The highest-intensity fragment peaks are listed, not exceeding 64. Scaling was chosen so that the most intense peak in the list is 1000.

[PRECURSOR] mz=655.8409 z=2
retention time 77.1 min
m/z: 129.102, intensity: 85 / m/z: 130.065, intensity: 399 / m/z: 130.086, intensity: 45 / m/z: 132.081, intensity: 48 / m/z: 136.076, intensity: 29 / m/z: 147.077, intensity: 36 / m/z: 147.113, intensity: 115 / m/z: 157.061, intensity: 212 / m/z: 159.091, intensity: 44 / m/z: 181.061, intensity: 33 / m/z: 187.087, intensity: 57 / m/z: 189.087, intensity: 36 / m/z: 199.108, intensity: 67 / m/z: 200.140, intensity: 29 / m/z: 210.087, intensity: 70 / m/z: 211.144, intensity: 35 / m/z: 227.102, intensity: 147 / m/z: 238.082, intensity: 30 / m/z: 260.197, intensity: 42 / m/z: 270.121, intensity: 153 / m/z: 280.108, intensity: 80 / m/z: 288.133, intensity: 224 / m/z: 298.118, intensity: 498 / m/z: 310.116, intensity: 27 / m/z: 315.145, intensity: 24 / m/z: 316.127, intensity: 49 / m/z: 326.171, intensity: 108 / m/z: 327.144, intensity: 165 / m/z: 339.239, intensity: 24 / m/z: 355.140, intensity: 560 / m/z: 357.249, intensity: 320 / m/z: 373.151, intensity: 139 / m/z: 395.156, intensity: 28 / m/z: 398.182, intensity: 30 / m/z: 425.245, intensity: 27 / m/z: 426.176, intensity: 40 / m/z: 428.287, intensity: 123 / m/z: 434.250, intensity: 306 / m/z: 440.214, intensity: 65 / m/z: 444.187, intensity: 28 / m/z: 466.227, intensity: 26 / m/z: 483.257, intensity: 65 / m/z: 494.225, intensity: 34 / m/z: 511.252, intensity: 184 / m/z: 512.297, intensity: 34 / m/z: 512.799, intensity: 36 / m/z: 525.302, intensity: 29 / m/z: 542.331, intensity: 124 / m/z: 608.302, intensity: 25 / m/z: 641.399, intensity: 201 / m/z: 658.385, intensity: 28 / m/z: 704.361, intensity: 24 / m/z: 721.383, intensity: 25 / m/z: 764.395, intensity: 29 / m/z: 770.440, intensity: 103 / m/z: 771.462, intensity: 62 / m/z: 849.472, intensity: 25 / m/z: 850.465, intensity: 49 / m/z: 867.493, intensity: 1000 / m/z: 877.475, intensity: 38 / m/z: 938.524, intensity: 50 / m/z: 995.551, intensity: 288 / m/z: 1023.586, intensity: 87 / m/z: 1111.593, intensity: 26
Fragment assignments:
| m/z | ion |
|---|---|
| 147.113 | y1 |
| 260.197 | y2 |
| 357.249 | y3 |
| 428.287 | y4 |
| 542.331 | y5 |
| 641.399 | y6 |
| 770.440 | y7 |
| 867.493 | y8 |
| 434.250 | y8++ |
| 938.524 | y9 |
| 995.551 | y10 |
| 316.127 | b2 |
| 373.151 | b3 |
| 444.187 | b4 |
| 129.102 | y1-H2O |
| 130.086 | y1-NH3 |
| 339.239 | y3-H2O |
| 525.302 | y5-NH3 |
| 850.465 | y8-NH3 |
| 425.245 | y8-H2O++ |
| 298.118 | b2-H2O |
| 355.140 | b3-H2O |
| 426.176 | b4-H2O |
| 288.133 | a2 |
| 199.108 | internal PE-CO |
| 211.144 | internal PL |
| 227.102 | internal PE |
| 315.145 | internal WGA |
| 326.171 | internal PEV |
| 440.214 | internal PEVN |
| 511.252 | internal PEVNA |
| 608.302 | internal PEVNAP |
| 159.091 | imm. W |
Peptide call: EWGAPEVNAPLK
Match confidence: high, 99%
Chemical formula: C60H91N15O18
Explained intensity: 72%
Bond coverage: 10 of 11
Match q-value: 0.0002
From protein: Apolipophorin (GEV33_014302, A0A8J6LD42)
Protein positions: 921-932
Taxon: Tenebrio molitor
Precursor neutral mass: 1309.667 Da
Order taken from the database: E1-W2

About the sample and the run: Source species: Tenebrio molitor. The sample: material: ovary; time: 1 days post-eclosion. Cleaved with trypsin. Data were collected with HCD fragmentation on Q Exactive HF.